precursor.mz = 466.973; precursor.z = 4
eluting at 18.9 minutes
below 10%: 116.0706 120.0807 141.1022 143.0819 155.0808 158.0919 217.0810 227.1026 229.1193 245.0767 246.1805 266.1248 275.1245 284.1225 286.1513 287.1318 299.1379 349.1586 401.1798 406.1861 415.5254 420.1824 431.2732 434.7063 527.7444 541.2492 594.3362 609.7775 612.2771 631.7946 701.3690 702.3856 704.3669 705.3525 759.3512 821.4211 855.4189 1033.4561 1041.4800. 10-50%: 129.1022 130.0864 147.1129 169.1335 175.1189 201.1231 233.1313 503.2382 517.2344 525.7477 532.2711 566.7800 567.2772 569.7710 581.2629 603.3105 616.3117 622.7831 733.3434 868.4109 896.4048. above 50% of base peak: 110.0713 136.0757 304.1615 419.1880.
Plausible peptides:
#1 YYREFHHQTALDER [very strong, 99%]
Mods: none | Chemical formula: C83H117N25O25 | Share of listed intensity explained: 64% | Backbone bonds with an ion: 10 of 13
Peak assignments:
304.1615: y2
110.0713: immonium H
136.0757: immonium Y
419.1880: y3
896.4048: b6
175.1189: y1
532.2711: y4
517.2344: b7 2+
622.7831: b9-H2O 2+
581.2629: b8 2+
201.1231: internal-LD-CO
603.3105: y5
868.4109: a6
266.1248: internal-HQ
286.1513: y2-H2O
158.0919: y1-NH3
287.1318: y2-NH3
612.2771: b4
229.1193: internal-LD
1033.4561: b7
120.0807: immonium F
631.7946: b9 2+
299.1379: a2
217.0810: internal-DE-CO
704.3669: y6
401.1798: y3-H2O
275.1245: internal-HH
759.3512: b5
245.0767: internal-DE

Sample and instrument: Precursor fragmentation: HCD. Source: synthetic peptides.